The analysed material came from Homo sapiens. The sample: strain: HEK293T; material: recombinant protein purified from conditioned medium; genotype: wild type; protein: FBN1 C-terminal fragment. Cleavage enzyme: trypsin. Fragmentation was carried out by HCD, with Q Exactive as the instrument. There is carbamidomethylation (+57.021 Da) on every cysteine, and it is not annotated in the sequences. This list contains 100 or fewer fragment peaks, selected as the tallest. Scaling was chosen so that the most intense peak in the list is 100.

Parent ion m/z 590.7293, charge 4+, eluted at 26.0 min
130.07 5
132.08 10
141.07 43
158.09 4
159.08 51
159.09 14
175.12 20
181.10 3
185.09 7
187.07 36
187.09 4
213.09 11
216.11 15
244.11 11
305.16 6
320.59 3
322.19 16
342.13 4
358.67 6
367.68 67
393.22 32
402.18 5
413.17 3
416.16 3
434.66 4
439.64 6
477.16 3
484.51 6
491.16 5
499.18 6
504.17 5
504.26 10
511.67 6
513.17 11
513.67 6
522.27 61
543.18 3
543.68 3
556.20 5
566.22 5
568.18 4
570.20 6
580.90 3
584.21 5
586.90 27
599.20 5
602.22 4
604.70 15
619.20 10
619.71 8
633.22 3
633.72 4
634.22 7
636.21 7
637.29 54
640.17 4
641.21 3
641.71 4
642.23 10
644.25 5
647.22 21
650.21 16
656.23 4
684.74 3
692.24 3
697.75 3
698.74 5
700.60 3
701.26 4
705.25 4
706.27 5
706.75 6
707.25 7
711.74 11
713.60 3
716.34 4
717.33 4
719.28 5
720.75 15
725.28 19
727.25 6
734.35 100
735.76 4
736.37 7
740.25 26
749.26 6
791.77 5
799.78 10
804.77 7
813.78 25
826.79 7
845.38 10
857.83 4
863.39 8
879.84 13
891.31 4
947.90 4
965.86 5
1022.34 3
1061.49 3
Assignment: GEGWGDPCELCPTEPDEAFR with a calcium ion in place of two protons (+37.947 Da) (unlocalised) (confidence 0.90)
From protein: Fibrillin-1 (FBN1, P35555) | Protein positions: 2089-2108 | Species: Homo sapiens
Interpreted peaks: 158.09 y(1)-NH3; 159.08 a(2); 159.09 imm(W); 175.12 y(1); 185.09 int(DP-CO); 187.07 b(2); 213.09 int(DP); 305.16 y(2)-NH3; 322.19 y(2); 342.13 int(EPD); 358.67 y(6)-H2O 2+; 367.68 y(6) 2+; 393.22 y(3); 413.17 int(PDEA); 416.16 int(GWGD); 504.26 y(4)-H2O; 522.27 y(4); 584.21 b(6)-H2O; 602.22 b(6); 637.29 y(5); 716.34 y(6)-H2O; 734.35 y(6); 845.38 y(7)-H2O; 863.39 y(7); 879.84 y(14) 2+; 965.86 y(16) 2+; 1061.49 y(9)